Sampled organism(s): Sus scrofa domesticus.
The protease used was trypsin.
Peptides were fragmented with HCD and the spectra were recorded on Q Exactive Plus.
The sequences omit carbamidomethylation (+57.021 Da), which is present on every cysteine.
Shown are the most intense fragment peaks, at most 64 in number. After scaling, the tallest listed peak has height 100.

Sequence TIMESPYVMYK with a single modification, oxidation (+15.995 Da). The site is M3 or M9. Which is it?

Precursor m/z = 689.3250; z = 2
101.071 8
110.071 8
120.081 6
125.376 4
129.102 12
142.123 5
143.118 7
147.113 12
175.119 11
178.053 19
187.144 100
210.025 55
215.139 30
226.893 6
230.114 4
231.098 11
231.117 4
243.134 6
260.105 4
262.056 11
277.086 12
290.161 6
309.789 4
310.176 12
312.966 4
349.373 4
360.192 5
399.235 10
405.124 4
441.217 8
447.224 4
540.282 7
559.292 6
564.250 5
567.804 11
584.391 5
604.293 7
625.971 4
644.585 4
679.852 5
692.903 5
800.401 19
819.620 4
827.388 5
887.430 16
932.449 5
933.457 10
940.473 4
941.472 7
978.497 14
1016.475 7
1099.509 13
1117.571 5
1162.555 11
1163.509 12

M3 is the modified position, so the peptide reads TIM[Oxidation]ESPYVMYK. Judged by y3 at 441.217, y6 at 800.401 and y7 at 887.430, the fit is to M3 and not to M9.

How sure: high
Interpreted peaks: a2 = 187.144, b2 = 215.139, y6 = 800.401, y7 = 887.430, y9-CH4SO = 1099.509, y1-H2O = 129.102, y1 = 147.113, y9 = 1163.509, y2 = 310.176, y3 = 441.217, y4 = 540.282, y8 = 1016.475, internal PYV = 360.192, internal SPYV = 447.224